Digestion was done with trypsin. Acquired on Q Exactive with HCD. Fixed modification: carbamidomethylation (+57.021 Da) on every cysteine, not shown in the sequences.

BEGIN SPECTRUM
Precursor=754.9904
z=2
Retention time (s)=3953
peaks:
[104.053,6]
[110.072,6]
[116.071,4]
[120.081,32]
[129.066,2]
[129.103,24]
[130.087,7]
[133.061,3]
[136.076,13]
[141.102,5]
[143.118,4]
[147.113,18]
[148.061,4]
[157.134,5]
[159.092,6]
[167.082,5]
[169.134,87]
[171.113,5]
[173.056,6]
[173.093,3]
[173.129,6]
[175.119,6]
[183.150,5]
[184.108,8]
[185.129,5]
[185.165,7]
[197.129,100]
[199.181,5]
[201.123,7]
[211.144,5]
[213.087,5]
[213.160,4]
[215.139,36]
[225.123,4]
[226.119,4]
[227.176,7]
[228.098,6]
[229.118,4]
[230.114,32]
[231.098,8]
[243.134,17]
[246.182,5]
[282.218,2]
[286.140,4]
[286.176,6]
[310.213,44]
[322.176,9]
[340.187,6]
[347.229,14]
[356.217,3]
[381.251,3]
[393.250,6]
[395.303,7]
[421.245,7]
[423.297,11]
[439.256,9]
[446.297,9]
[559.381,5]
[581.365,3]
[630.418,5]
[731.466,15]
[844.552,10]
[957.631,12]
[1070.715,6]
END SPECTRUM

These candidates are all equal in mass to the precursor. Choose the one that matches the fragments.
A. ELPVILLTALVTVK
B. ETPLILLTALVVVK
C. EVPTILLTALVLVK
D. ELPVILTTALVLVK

Pick A, ELPVILLTALVTVK. Matched b and y ions: 13 for A, 3 for B, 3 for C and 8 for D.

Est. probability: 99%
Fragment annotation:
y1-18	129.103
y1-17	130.087
y1	147.113
a2	215.139
b2-18	225.123
b2	243.134
y2	246.182
internal-LTA	286.176
internal-LPV	310.213
b3-18	322.176
b3	340.187
y3	347.229
b4-18	421.245
internal-LPVI	423.297
b4	439.256
y4	446.297
y5	559.381
y6	630.418
y7	731.466
y8	844.552
y9	957.631
y10	1070.715